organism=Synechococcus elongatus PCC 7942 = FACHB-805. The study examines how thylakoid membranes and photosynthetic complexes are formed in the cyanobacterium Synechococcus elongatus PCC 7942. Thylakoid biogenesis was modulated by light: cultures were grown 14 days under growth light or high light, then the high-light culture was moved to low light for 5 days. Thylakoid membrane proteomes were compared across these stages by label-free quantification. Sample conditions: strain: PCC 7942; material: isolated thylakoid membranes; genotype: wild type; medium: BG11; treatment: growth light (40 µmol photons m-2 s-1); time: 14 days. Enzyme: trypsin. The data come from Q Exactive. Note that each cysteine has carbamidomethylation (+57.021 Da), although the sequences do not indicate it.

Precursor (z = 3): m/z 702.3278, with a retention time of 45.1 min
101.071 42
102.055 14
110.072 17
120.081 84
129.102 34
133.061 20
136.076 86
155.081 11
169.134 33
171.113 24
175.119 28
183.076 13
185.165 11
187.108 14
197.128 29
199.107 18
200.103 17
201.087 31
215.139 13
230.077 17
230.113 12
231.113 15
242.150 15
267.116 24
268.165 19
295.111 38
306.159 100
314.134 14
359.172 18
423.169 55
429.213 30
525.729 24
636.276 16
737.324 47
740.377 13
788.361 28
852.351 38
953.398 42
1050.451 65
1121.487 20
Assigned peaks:
175.119 y_1
306.159 y_2
636.276 y_5
737.324 y_6
852.351 y_7
953.398 y_8
1050.451 y_9
525.729 y_9²⁺
1121.487 y_10
788.361 b_6
169.134 internal PV-CO
171.113 internal VA
197.128 internal PV
199.107 internal PT
268.165 internal PVA
314.134 internal PTD
101.071 imm Q
102.055 imm E
120.081 imm F
136.076 imm Y
Peptide call: YKEGYFPVAPTDTSQDMR (confidence 99%)
Mods: none
Formula: C93H137N23O31S
Precursor error: +2.1 ppm
Intensity explained: 65%
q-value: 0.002
Observed mass: 2103.962 Da
Order not fixed by the main ion series: Y1-F6, P7-V8, S14-D16